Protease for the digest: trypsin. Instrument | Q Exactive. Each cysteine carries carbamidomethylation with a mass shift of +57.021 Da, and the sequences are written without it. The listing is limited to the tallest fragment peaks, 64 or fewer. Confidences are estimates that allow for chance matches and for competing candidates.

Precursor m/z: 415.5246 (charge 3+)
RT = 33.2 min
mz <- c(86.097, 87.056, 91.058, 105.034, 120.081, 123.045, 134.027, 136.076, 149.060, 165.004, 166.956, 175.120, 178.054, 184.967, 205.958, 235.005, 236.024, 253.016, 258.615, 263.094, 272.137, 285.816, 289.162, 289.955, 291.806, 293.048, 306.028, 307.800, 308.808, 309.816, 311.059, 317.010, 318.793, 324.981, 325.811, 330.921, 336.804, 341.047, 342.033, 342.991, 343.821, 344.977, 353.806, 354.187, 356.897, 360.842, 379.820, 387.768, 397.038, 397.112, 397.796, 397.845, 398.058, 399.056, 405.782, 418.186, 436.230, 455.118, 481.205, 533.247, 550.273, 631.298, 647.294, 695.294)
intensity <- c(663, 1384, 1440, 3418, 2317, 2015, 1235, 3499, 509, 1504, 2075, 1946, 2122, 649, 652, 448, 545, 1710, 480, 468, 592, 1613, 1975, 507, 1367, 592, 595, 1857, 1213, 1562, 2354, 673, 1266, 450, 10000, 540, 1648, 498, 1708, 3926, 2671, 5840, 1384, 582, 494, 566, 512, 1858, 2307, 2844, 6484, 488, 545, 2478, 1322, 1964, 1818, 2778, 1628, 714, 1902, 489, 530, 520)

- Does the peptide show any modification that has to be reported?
  Yes. Modification list: oxidation on M1.

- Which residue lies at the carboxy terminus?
  R (arginine).

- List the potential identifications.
  M[+15.9949]RNYNNFNR - firm

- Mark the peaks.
  N immonium	87.056
F immonium	120.081
Y immonium	136.076
y1	175.120
y2-NH3	272.137
y2	289.162
b3-CH4SO	354.187
b3	418.186
y3	436.230
y4-NH3	533.247
y4	550.273
b5-CH4SO	631.298
y5-NH3	647.294
b5	695.294

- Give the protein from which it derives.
  Small ribosomal subunit protein uS4 (Tc00.1047053508543.30, Q4DSJ7, Trypanosoma cruzi), residues 1 to 9; the same sequence is also encoded elsewhere (other genes: 3).

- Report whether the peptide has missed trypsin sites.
  1; cleavage was missed after R2.

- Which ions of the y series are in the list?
  y1, y2, y3 and y4.